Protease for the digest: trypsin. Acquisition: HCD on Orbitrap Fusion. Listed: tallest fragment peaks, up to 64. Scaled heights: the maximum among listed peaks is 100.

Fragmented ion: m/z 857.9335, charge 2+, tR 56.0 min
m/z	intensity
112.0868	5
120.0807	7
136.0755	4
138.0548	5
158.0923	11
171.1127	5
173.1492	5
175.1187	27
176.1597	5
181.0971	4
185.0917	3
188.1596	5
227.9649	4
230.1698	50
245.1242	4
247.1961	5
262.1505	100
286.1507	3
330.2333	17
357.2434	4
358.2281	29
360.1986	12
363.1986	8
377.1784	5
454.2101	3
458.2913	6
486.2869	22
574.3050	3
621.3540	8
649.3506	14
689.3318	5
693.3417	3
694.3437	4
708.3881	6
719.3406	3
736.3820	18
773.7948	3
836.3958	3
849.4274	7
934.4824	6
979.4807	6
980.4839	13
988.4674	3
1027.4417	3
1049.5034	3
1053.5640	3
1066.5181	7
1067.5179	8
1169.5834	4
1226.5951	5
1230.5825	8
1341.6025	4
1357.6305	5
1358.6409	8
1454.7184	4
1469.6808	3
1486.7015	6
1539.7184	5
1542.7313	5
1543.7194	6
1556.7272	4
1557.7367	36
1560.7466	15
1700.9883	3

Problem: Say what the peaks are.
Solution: 262.1505 = y2; 230.1698 = intact tag; 358.2281 = b1; 175.1187 = y1; 486.2869 = b2; 736.3820 = b4; 330.2333 = a1; 649.3506 = b3; 158.0923 = y1-17; 1358.6409 = y12 iso1; 1067.5179 = y10 iso1; 621.3540 = a3; 120.0807 = imm F; 849.4274 = p-17^2; 1066.5181 = y10; 458.2913 = a2; 979.4807 = y9; 708.3881 = a4; 934.4824 = b6; 112.0868 = imm R-17; 1357.6305 = y12; 171.1127 = internal GL; 377.1784 = y3; 136.0755 = imm Y; 245.1242 = y2-17; 185.0917 = internal SP

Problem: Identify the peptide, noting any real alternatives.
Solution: (tmt)-QQYSPTFSGLDSR - high

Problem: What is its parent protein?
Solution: Protein mesh (mesh, Q0KHY3), residues 1366 to 1378.

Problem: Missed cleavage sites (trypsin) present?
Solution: Missed sites: 0.

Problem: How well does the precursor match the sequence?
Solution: The theoretical value, m/z 857.9335, yields a relative error of 0.0 ppm.

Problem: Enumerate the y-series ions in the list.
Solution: y1, y2, y3, y9, y10 and y12.